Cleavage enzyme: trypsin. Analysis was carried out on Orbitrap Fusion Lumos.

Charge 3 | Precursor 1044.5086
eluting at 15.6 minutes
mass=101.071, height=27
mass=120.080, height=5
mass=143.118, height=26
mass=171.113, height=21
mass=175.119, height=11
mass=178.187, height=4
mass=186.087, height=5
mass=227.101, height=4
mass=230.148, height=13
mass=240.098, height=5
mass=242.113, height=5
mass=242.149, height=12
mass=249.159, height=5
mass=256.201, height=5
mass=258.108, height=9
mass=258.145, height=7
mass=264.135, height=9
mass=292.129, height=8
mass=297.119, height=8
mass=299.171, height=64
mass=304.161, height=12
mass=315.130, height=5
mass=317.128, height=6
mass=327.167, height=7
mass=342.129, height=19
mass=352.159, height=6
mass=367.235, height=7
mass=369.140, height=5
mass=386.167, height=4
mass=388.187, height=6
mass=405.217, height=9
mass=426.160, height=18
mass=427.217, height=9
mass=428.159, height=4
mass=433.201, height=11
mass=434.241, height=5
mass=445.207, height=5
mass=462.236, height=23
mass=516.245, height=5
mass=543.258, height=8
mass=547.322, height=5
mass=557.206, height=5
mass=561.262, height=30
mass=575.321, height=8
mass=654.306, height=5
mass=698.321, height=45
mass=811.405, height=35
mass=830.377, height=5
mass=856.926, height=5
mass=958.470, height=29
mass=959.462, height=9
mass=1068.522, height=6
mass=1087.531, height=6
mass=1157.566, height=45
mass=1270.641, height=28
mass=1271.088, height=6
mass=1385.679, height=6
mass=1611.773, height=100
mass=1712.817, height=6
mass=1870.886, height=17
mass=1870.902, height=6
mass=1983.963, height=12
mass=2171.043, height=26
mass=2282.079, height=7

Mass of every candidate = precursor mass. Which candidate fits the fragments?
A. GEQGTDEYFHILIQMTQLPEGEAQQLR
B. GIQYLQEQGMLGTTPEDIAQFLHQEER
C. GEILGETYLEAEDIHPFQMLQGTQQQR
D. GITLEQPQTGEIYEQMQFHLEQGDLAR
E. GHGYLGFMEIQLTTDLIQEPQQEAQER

Option B, GIQYLQEQGMLGTTPEDIAQFLHQEER.

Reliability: 99%
Peak identities: Q immonium at 101.071, F immonium at 120.080, a2 at 143.118, b2 at 171.113, y1 at 175.119, internal QG at 186.087, internal PE at 227.101, internal QE-H2O at 240.098, internal IQ at 242.149, internal QE at 258.108, internal QY-CO at 264.135, internal QY at 292.129, internal EQG-H2O at 297.119, b3 at 299.171, y2 at 304.161, internal EQG at 315.130, internal QGM at 317.128, internal PED at 342.129, internal QEQ at 386.167, y3 at 433.201, a4 at 434.241, b4-NH3 at 445.207, b4 at 462.236, y4-H2O at 543.258, a5 at 547.322, y4 at 561.262, b5 at 575.321, internal PEDIAQ at 654.306, y5 at 698.321, y6 at 811.405, y14^2 at 856.926, y7 at 958.470, y8-H2O at 1068.522, y9 at 1157.566, y10 at 1270.641, y11 at 1385.679, y13 at 1611.773, y14 at 1712.817, y16 at 1870.886, y17 at 1983.963, y20-H2O at 2282.079